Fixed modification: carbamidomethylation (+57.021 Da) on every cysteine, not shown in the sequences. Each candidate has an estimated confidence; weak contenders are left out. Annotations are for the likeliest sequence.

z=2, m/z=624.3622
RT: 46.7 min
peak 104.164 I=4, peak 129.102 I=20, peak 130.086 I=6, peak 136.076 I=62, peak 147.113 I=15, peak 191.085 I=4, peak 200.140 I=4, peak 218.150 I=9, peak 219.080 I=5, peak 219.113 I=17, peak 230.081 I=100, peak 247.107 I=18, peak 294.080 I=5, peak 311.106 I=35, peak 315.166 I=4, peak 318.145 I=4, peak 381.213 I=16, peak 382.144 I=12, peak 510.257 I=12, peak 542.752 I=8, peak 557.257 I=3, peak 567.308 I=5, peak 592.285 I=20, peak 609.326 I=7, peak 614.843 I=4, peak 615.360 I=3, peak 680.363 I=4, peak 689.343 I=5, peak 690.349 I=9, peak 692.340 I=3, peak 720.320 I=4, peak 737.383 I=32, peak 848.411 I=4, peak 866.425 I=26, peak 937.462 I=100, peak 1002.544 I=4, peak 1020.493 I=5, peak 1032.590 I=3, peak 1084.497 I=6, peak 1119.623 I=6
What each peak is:
m/z 147.11: y(1)
m/z 1032.59: y(10)
m/z 1119.62: y(11)
m/z 1002.54: b(10)
m/z 129.10: y(1)-H2O
m/z 130.09: y(1)-NH3
m/z 615.36: prec-H2O^2
Proposed sequence: KSSLTGSVEIVK - fairly high
PTMs: none | Calculated mass: 1246.7133 Da | Mass error: -2.7 ppm | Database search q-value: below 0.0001 | Measured neutral mass: 1246.710 Da
Further peaks fit a co-eluting peptide: YM[+15.9949]AEGAVEYAK, charge 2, m/z 624.28; its peaks: y(2) 218.15, b(2) 311.11, y(3) 381.21, b(3) 382.14, y(4) 510.26, y(5) 609.33, y(6) 680.36, y(7) 737.38, y(8) 866.43, y(9) 937.46, y(10) 1084.50

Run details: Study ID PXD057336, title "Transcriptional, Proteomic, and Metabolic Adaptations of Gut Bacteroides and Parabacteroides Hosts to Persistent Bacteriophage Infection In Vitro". The proteins underwent trypsin digestion. Measured on Orbitrap Exploris 480 (HCD).